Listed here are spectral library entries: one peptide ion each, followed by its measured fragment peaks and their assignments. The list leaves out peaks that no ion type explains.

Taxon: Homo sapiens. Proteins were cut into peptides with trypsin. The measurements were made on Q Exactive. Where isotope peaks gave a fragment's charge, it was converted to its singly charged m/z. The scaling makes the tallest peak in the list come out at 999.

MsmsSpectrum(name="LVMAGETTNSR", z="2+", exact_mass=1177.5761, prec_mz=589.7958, mzs=np.array([966.432, 948.420, 835.392, 817.382, 764.355, 707.333, 578.290, 560.282, 477.241, 359.167, 344.200, 262.151, 260.106, 245.126, 213.160, 203.085, 202.082, 185.165]), intensities=np.array([999, 113, 802, 18, 819, 69, 322, 18, 37, 34, 31, 25, 18, 18, 293, 55, 27, 535]), label=["y9", "y9-H2O", "y8", "y8-H2O", "y7", "y6", "y5", "y5-H2O", "y4", "y3-NH3", "b3", "y2", "MAG internal", "y2-NH3", "b2", "MA internal", "NS internal", "a2"])
Confidence in the match: 99%

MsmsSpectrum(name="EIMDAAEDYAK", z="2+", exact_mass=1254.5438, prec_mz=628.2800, mzs=np.array([1013.425, 882.383, 767.357, 696.319, 625.280, 496.241, 479.178, 471.192, 408.141, 389.151, 387.150, 381.213, 356.163, 318.112, 316.113, 279.098, 272.124, 258.108, 251.102, 247.074, 245.077, 243.134, 235.108, 227.066, 225.123, 219.080, 218.150, 215.139, 201.122, 201.086, 200.139, 187.071]), intensities=np.array([186, 274, 224, 180, 135, 178, 24, 25, 40, 20, 140, 225, 51, 144, 210, 21, 12, 77, 63, 197, 10, 149, 18, 11, 64, 16, 139, 999, 10, 84, 22, 60]), label=["y9", "y8", "y7", "y6", "y5", "y4", "AEDY internal", "b4-H2O", "EDY internal", "MDAA internal", "DAAE internal", "y3", "b3-H2O", "MDA internal", "AED internal", "DY internal", "AAE internal", "DAA internal", "DY-CO internal", "MD internal", "ED internal", "b2", "YA internal", "ED-H2O internal", "b2-H2O", "MD-CO internal", "y2", "a2", "y2-NH3", "AE internal", "y2-H2O", "DA internal"])
Confidence in the match: 99%

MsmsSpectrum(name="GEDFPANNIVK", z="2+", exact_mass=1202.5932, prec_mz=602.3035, mzs=np.array([902.515, 755.442, 738.413, 658.387, 609.332, 587.350, 510.267, 473.310, 397.182, 378.224, 342.176, 302.098, 300.129, 284.087, 283.141, 246.181, 245.076, 229.094, 228.134, 227.066, 217.081, 187.071]), intensities=np.array([26, 999, 56, 132, 94, 104, 395, 101, 463, 129, 65, 757, 43, 102, 148, 87, 55, 74, 46, 93, 28, 634]), label=["y8", "y7", "y7-NH3", "y6", "PANNIV internal", "y5", "PANNI internal", "y4", "PANN internal", "y7++", "NNI internal", "b3", "ANN internal", "b3-H2O", "PAN internal", "y2", "ED internal", "NN internal", "NI internal", "ED-H2O internal", "ED-CO internal", "b2"])
Confidence in the match: 99%

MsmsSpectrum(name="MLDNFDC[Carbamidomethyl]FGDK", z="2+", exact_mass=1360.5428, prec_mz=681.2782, mzs=np.array([1117.426, 1002.400, 888.356, 741.288, 626.260, 466.230, 423.135, 377.145, 360.160, 343.162, 319.164, 245.132, 217.137]), intensities=np.array([197, 218, 117, 334, 460, 284, 77, 77, 93, 59, 215, 92, 999]), label=["y9", "y8", "y7", "y6", "y5", "y4", "FDC[Carbamidomethyl] internal", "DNF internal", "b3", "LDN internal", "y3", "b2", "a2"])
Confidence in the match: 98%